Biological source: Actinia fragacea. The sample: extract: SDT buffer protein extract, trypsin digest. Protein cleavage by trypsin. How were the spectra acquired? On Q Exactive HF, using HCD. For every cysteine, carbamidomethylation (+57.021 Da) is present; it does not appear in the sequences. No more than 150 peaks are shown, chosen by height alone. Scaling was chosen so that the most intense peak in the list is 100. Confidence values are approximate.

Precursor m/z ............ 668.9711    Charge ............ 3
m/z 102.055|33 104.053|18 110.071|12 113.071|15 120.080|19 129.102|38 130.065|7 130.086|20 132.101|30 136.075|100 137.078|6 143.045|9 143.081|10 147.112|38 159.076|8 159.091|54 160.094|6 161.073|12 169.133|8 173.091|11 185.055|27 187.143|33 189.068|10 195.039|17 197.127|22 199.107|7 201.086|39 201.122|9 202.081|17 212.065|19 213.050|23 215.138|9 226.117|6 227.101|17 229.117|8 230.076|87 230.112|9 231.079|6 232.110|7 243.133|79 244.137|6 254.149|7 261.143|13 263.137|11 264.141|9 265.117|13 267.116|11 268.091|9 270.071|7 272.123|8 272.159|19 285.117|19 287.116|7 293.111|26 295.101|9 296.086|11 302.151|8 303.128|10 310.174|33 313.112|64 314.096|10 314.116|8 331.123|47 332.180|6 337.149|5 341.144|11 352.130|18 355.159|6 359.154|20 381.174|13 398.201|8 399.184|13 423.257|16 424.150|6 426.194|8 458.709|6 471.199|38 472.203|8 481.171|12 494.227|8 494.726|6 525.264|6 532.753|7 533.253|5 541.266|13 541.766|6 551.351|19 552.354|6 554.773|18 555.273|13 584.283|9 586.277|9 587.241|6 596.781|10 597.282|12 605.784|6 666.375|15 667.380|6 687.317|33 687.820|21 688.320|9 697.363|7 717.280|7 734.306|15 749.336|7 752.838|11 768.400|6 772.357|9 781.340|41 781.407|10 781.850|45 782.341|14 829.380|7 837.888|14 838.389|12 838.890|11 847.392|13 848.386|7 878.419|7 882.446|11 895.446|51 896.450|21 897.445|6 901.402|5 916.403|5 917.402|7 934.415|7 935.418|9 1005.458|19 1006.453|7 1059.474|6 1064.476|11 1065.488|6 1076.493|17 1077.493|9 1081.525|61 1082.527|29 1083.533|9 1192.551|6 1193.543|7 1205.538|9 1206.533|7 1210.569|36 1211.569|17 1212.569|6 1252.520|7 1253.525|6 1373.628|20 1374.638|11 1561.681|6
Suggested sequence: DNTLGMYEWNDDKLYK
Estimated confidence: near certain
Explained intensity: 59%
Backbone bonds with an ion: 14 of 15
Precursor neutral mass: 2003.891 Da
Marked peaks:
| m/z | ion |
|---|---|
| 147.11 | y1+ |
| 310.17 | y2+ |
| 423.26 | y3+ |
| 551.35 | y4+ |
| 666.38 | y5+ |
| 781.41 | y6+ |
| 895.45 | y7+ |
| 1081.53 | y8+ |
| 541.27 | y8++ |
| 1210.57 | y9+ |
| 605.78 | y9++ |
| 1373.63 | y10+ |
| 687.32 | y10++ |
| 752.84 | y11++ |
| 1561.68 | y12+ |
| 837.89 | y13++ |
| 230.08 | b2+ |
| 331.12 | b3+ |
| 129.10 | y1-H2O+ |
| 130.09 | y1-NH3+ |
| 878.42 | y7-NH3+ |
| 532.75 | y8-NH3++ |
| 1192.55 | y9-H2O+ |
| 1193.54 | y9-NH3+ |
| 596.78 | y9-H2O++ |
| 829.38 | y13-NH3++ |
| 212.07 | b2-H2O+ |
| 213.05 | b2-NH3+ |
| 313.11 | b3-H2O+ |
| 314.10 | b3-NH3+ |
| 426.19 | b4-H2O+ |
| 202.08 | a2+ |
| 303.13 | a3+ |
| 161.07 | int GM-CO |
| 187.14 | int TL-CO |
| 189.07 | int GM |
| 197.13 | int TL-H2O |
| 215.14 | int TL |
| 254.15 | int TLG-H2O |
| 265.12 | int YE-CO |
| 272.16 | int TLG |
| 293.11 | int YE |
| 302.15 | int LGM |
| 352.13 | int GMY |
| 359.15 | int DDK |
| 424.15 | int MYE |
| 481.17 | int GMYE |
| 102.06 | immonium E |
| 104.05 | immonium M |
| 136.08 | immonium Y |
| 159.09 | immonium W |
| 137.08 | immonium Y isotope |
| 160.09 | immonium W isotope |
| 231.08 | b2+ isotope |
| 314.12 | b3-H2O+ isotope |
| 533.25 | y8-NH3++ isotope |
| 541.77 | y8++ isotope |
| 552.35 | y4+ isotope |
| 597.28 | y9-H2O++ isotope |
| 667.38 | y5+ isotope |
| 687.82 | y10++ isotope |
| 688.32 | y10++ 2nd isotope |
| 838.39 | y13++ isotope |
| 838.89 | y13++ 2nd isotope |
| 896.45 | y7+ isotope |
| 1082.53 | y8+ isotope |
| 1083.53 | y8+ 2nd isotope |
| 1211.57 | y9+ isotope |
| 1212.57 | y9+ 2nd isotope |
| 1374.64 | y10+ isotope |